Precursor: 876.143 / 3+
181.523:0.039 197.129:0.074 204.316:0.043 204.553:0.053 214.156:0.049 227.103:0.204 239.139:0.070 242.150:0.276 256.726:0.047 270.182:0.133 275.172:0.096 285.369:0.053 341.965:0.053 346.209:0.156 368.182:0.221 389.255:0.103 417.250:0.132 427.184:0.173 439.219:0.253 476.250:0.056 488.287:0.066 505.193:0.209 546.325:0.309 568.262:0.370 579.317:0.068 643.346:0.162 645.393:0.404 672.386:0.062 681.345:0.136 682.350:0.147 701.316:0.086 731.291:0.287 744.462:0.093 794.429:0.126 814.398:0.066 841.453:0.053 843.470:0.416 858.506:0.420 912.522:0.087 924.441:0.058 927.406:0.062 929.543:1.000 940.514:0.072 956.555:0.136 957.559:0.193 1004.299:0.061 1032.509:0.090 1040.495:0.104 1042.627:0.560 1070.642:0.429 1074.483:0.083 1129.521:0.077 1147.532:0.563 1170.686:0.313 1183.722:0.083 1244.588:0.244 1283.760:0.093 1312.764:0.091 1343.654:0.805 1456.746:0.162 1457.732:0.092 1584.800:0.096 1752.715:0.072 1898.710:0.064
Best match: IGVFPEPEYDPVIQIANVVSIAGAK [99%]
Elemental formula: C122H192N28O36; Intensity explained: 64%; Protein: DNA polymerase delta catalytic subunit (POL3, P15436); Species: Saccharomyces cerevisiae; Order taken from the database: I1-V3, P5-E6, P7-Y9, S20-I21, G23-K25
Annotation: 275.172 -> y3, 346.209 -> y4, 546.325 -> y6, 645.393 -> y7, 744.462 -> y8, 858.506 -> y9, 929.543 -> y10, 1042.627 -> y11, 1170.686 -> y12, 1283.760 -> y13, 270.182 -> b3, 417.250 -> b4, 643.346 -> b6, 1032.509 -> b9, 1147.532 -> b10, 1244.588 -> b11, 1343.654 -> b12, 1456.746 -> b13, 1584.800 -> b14, 912.522 -> y10-NH3, 1129.521 -> b10-H2O, 389.255 -> a4, 197.129 -> int(PV), 214.156 -> int(IQ-CO), 227.103 -> int(PE), 242.150 -> int(IQ), 505.193 -> int(PEYD), 701.316 -> int(PEYDPV), 731.291 -> int(PEPEYD)

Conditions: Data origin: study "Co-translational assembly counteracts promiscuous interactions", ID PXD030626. The material is from Saccharomyces cerevisiae. Recorded for this sample: material: affinity pull-down eluate. Cleaved with trypsin. The measurements were made on Orbitrap Fusion Lumos. Fragment peaks have been charge-reduced to 1+ wherever their charge could be determined.